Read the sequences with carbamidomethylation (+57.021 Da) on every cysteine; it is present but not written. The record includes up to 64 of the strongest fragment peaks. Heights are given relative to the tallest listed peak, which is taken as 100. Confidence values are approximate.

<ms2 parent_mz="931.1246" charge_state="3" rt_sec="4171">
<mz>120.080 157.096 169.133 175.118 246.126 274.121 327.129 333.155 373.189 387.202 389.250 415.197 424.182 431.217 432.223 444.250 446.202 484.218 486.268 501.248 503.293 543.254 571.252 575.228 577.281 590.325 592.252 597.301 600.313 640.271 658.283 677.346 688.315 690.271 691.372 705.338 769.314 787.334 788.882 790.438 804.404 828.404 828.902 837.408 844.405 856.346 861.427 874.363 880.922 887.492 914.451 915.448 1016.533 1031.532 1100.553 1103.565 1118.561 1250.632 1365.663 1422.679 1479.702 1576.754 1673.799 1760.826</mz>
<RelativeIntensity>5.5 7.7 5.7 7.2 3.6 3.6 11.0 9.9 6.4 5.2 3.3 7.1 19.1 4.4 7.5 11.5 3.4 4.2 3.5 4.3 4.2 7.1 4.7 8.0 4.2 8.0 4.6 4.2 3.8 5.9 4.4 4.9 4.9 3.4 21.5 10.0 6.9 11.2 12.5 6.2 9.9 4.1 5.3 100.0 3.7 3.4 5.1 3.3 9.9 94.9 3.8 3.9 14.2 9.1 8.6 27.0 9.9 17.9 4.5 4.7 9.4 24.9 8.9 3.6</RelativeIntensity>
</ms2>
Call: QGFVCIVGAVSPPGGDFSEPVTSNTLR, probability 0.99
Chemical formula: C122H191N33O40S
Monoisotopic mass: 2790.3647 Da
Backbone bonds with an ion: 22 of 26
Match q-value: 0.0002
Taxon: Methanococcus maripaludis
Peak identities:
imm. F	120.080
internal VG	157.096
y1	175.118
internal CI-CO	246.126
internal CI	274.121
internal PGGD	327.129
b3	333.155
internal VCI	373.189
y3	389.250
b4-NH3	415.197
internal PPGGD	424.182
b4	432.223
y8^2	444.250
y4-NH3	486.268
y4	503.293
internal PPGGDF	571.252
b5-NH3	575.228
y5	590.325
b5	592.252
a6	677.346
b6-NH3	688.315
y6	691.372
b6	705.338
y15^2	788.882
y7	790.438
b7	804.404
y16-H2O^2	828.404
y16-NH3^2	828.902
y16^2	837.408
b8-NH3	844.405
b8	861.427
y17^2	880.922
y8	887.492
b9-H2O	914.451
b9-H2O iso1	915.448
y9	1016.533
b10	1031.532
y22^2	1100.553
y10	1103.565
b11	1118.561
y11	1250.632
y12	1365.663
y13	1422.679
y14	1479.702
y15	1576.754
y16	1673.799
y17	1760.826

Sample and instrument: The sample under study is from Methanococcus maripaludis. Recorded for this sample: material: Strep-Tactin affinity-purified protein complexes. Enzymatic digestion was performed using trypsin. What were the spectra measured on? Orbitrap Fusion Lumos.